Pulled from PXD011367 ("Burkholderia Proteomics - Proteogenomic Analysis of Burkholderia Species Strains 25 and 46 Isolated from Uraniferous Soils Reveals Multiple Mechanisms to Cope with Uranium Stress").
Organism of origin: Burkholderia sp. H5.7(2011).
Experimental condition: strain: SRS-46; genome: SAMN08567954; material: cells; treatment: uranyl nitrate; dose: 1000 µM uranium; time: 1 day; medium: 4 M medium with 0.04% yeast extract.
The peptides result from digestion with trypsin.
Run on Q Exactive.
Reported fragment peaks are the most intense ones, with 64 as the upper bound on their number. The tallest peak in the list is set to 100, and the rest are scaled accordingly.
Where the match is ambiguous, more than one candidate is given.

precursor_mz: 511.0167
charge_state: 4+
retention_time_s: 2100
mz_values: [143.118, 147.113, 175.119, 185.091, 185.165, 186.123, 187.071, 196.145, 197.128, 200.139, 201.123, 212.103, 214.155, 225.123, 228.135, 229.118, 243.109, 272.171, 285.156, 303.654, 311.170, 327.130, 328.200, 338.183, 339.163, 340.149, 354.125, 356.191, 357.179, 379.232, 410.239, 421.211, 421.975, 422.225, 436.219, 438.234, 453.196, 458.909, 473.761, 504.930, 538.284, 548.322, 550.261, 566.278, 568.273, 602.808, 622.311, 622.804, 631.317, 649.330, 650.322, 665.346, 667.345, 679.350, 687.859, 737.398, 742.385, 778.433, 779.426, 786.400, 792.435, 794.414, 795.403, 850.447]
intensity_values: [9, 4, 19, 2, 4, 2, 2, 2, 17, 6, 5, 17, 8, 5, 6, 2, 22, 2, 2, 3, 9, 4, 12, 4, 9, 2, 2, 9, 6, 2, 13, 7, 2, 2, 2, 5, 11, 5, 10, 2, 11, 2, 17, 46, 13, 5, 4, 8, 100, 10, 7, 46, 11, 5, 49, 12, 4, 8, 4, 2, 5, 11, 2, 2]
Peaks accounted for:
175.119  y1
187.071  int GE
201.123  int ID-CO
212.103  int PN
214.155  a2
225.123  b2-NH3
229.118  int ID
311.170  int PNV
327.130  int DPN
339.163  b3-H2O
340.149  b3-NH3
357.179  b3
421.211  y10+++
421.975  y14++++
422.225  y14++++ isotope
436.219  b4-H2O
458.909  y11+++
473.761  y7++
538.284  y8++
550.261  b5-H2O
568.273  b5
602.808  y9++
622.311  y10-H2O++
622.804  y10-NH3++
631.317  y10++
649.330  b6-H2O
650.322  b6-NH3
667.345  b6
679.350  y11-NH3++
687.859  y11++
737.398  y12++
792.435  y6-NH3
794.414  y13++
Match: QIDPNVIGEEHYTITRR - 99%
PTMs: none; Mass error: -0.6 ppm; Share of listed intensity explained: 60%; Precursor neutral mass: 2040.038 Da